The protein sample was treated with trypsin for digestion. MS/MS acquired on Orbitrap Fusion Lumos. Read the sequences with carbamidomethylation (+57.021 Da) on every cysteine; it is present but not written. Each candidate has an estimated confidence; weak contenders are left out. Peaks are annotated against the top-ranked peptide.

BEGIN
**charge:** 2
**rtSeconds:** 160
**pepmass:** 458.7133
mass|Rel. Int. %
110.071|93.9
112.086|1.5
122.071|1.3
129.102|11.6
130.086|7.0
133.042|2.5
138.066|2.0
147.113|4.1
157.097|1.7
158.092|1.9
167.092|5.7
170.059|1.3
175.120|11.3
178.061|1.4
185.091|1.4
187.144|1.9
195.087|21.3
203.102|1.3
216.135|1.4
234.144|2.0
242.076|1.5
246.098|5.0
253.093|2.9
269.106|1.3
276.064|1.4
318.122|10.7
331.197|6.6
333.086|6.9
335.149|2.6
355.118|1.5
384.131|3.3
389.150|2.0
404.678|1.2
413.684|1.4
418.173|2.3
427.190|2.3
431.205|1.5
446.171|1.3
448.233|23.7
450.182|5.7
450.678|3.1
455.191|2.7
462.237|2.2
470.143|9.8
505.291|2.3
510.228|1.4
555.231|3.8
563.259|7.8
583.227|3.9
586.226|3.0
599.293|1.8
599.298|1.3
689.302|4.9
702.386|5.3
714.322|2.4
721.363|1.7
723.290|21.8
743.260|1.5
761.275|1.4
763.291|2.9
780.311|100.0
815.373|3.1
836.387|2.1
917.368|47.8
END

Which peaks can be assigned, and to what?
110.071 is H immonium, 129.102 is y1-H2O, 130.086 is y1-NH3, 147.113 is y1, 185.091 is b2-H2O, 203.102 is b2, 216.135 is y2-H2O, 234.144 is y2, 331.197 is y3, 384.131 is DHM internal, 427.190 is a4, 455.191 is b4, 462.237 is y4, 586.226 is b5, 599.298 is y5, 714.322 is y6, 815.373 is y7

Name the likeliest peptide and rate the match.
TTDHMPSK
Estimated confidence: firm
Looks chimeric with: HGCDICR, charge 2, m/z 459.19; its peaks: 175.120 is y1, 195.087 is b2, 335.149 is y2, 355.118 is b3, 448.233 is y3, 470.143 is b4, 563.259 is y4, 583.227 is b5, 723.290 is y5, 743.260 is b6, 780.311 is y6